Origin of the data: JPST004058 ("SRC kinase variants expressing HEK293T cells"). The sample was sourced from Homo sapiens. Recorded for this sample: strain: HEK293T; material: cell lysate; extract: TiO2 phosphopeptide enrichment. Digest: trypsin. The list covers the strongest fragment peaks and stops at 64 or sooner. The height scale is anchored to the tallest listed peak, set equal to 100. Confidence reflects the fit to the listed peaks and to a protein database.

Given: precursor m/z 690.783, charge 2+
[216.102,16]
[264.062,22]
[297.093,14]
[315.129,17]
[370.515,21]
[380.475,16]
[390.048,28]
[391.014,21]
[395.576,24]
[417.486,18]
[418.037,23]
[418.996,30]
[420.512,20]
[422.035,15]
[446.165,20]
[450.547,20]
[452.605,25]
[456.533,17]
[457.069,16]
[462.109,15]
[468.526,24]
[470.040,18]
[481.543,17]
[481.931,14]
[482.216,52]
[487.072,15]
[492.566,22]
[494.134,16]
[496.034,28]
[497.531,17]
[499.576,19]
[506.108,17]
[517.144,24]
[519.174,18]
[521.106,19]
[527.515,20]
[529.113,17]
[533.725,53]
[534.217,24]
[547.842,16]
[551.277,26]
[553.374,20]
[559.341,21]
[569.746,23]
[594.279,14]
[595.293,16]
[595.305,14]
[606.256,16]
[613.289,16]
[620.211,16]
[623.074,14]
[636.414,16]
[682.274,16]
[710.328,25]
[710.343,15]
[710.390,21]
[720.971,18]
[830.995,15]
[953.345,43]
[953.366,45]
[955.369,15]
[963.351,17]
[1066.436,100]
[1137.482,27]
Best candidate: NEALY[+79.9663]DIC[+57.0215]FR
Match confidence: firm, 99%
Mods: phosphorylation on Y5 and carbamidomethylation on C8
Chemical formula: C57H86N15O21PS
Intensity explained: 26%
Bond coverage: 6 of 9
Precursor neutral mass: 1379.551 Da
Peptide ends: one end was not made by the enzyme
Order taken from the database: N1-E2, C8-R10
Interpreted peaks: a2 (216.102), b3 (315.129), y3 (482.216), y7++ (533.725), y4 (595.305), precursor-NH3++ (682.274), y5 (710.328), y6 (953.366), y7 (1066.436), y8 (1137.482)